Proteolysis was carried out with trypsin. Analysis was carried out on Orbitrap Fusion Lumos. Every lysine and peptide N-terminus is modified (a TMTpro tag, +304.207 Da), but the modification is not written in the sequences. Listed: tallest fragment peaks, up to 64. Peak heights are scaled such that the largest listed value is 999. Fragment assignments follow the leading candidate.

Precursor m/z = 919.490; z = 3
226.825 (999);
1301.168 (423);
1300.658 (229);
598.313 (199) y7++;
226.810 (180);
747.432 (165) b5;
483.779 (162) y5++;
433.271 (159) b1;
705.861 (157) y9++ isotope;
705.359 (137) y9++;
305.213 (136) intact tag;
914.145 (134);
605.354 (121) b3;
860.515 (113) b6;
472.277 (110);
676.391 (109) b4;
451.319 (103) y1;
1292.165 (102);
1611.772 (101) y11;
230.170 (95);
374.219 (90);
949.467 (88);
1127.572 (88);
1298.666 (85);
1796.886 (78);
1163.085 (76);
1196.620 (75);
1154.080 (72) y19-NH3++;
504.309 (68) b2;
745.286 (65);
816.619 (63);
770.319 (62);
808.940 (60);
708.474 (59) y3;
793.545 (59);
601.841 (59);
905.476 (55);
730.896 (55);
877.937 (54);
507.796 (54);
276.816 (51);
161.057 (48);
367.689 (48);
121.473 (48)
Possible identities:
1) QATAALTALSDVDNDEETRK (confidence 0.99)
Modifications: only the fixed ones
Formula: C103[13C]14H196N28[15N]4O43
Explained intensity: 34%
Residues the ladder does not order: T7-L9, S10-D11, V12-D13, N14-D15, T18-R19